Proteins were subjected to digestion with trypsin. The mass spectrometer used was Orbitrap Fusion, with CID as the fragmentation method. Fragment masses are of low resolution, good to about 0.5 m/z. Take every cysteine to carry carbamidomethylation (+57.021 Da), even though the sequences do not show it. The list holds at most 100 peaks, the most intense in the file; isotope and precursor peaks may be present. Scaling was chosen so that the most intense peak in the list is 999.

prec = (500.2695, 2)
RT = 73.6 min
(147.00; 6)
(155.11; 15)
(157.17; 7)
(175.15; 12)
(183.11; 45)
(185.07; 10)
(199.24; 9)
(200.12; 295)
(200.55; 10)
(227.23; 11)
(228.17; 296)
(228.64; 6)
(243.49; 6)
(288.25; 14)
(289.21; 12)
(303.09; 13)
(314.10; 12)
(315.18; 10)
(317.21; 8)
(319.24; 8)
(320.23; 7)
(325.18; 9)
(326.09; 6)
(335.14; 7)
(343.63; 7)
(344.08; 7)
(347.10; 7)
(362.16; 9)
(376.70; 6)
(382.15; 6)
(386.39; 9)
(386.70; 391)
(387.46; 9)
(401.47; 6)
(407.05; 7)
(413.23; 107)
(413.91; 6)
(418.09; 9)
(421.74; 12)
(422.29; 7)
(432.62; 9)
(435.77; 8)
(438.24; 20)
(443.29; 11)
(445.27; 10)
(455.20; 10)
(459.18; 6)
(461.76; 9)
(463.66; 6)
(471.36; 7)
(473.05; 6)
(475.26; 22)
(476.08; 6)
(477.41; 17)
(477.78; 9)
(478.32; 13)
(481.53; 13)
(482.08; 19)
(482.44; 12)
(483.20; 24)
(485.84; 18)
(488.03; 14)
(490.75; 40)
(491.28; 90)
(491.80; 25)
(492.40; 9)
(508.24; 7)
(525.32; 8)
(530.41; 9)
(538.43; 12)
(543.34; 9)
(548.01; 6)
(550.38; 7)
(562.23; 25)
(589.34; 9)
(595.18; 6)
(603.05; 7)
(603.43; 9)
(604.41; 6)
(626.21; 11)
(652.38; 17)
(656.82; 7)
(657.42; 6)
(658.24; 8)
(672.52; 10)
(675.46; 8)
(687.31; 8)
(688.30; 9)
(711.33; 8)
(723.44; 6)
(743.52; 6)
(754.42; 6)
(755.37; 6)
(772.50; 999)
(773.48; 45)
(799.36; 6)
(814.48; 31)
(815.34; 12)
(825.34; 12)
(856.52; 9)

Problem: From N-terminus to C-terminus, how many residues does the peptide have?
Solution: Number of residues: 8.

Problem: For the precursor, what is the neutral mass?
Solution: 998.524 Da. Working: subtract the proton mass 1.00728 from the m/z, then multiply by 2.

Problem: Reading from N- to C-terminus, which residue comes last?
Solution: Arginine, written R.

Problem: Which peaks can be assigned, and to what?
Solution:
* 475.26 = y3+ +WNR
* 562.23 = y4+ +S
* 772.50 = y6+ +PI
* 386.70 = y6++
* 228.17 = b2+ +NL
* 200.12 = a2+
* 491.28 = parent-H2O++
* 476.08 = y3+ iso1
* 773.48 = y6+ iso1

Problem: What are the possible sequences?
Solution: {"NLPISWNR": 0.99}

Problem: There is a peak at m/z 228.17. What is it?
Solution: The annotation at m/z 228.17 is b2+, which stands for the first 2 residues (NL), charge 1+.